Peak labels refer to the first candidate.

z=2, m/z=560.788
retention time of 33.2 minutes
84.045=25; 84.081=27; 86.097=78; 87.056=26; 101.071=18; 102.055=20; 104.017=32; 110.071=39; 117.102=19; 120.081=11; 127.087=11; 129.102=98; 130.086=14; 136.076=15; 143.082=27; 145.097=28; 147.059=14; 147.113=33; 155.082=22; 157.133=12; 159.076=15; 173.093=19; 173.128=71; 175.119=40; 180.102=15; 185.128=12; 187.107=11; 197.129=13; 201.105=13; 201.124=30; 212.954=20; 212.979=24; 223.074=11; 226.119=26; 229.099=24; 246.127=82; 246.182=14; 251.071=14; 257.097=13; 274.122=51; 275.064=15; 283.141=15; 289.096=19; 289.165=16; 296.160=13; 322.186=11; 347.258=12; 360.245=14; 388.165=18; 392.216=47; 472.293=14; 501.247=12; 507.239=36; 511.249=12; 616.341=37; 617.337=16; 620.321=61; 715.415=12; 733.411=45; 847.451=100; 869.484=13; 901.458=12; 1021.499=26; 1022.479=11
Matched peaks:
147.113  y1 +K
392.216  y4 +SGT
507.239  y5 +D
620.321  y6 +I
733.411  y7 +L
847.451  y8 +N
1021.499  y9 +C(+71.04)
511.249  y9++
274.122  b2 +VC(+71.04)
388.165  b3 +N
501.247  b4 +L
129.102  y1-H2O
130.086  y1-NH3
246.127  a2
84.081  imm K-NH3
86.097  imm L/I
87.056  imm N
Putative IDs:
1. VC(+71.04)NLIDSGTK (confidence 0.99)
Modifications: propionamide on C2 | Calculated monoisotopic mass: 1119.5594 Da | Share of listed intensity explained: 46% | Cleavages seen: 7 of 9 | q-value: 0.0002 | From protein: Methylmalonate-semialdehyde/malonate-semialdehyde dehydrogenase [acylating], mitochondrial (ALDH6A1, Q07536) | Residues: 369-378 | Protein's organism: Bos taurus | Precursor neutral mass: 1119.561 Da | Stretches of unproven order: S7-T9

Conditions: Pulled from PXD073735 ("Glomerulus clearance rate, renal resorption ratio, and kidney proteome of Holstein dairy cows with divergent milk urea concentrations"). organism=Bos taurus. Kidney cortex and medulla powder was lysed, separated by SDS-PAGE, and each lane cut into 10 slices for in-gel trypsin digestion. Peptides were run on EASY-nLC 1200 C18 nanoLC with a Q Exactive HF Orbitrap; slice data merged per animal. The sample: strain: German Holstein; material: kidney cortex and medulla; medium: total mixed ration, 15% crude protein. Enzyme: trypsin. Instrument for these spectra: Q Exactive HF.